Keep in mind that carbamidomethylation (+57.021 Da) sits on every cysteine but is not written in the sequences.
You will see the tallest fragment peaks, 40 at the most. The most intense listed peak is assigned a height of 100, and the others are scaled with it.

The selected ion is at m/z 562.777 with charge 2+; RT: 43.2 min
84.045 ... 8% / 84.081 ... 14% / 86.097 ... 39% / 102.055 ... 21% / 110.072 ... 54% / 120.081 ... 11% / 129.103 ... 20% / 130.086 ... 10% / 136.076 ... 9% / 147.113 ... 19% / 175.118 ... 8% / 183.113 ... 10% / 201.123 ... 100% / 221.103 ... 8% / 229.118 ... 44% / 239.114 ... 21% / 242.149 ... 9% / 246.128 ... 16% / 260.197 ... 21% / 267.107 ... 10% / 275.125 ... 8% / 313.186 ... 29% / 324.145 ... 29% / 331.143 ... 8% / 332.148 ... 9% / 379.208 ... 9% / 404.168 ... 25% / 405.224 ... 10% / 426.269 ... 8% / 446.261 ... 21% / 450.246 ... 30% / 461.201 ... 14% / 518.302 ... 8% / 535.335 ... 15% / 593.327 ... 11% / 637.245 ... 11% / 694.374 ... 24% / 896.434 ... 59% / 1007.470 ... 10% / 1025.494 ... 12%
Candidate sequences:
#1 VESDTFGELK 99%
Modified residues: none
Molecular formula: C49H77N11O19
Theoretical neutral mass: 1123.5397 Da
Cleavages seen: 6 of 9
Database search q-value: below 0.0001
Organism: Drosophila melanogaster
Observed mass: 1123.539 Da
Residues whose order the peaks leave open: V1-E2, S3-D4, G7-E8
Fragment ions: 147.113 y1 | 260.197 y2 | 446.261 y4 | 593.327 y5 | 694.374 y6 | 896.434 y8 | 229.118 b2 | 129.103 y1-H2O | 130.086 y1-NH3 | 1007.470 y9-H2O | 201.123 a2 | 84.045 Imm-E-H2O | 84.081 Imm-K-NH3 | 86.097 Imm-L/I | 102.055 Imm-E | 120.081 Imm-F

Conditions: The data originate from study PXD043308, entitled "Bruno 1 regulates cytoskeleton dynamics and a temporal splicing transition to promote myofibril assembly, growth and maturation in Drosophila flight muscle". The sample is from Drosophila melanogaster. Conditions of this sample: material: flight muscle. Protease: trypsin. Note that the data were acquired on Q Exactive HF with HCD fragmentation.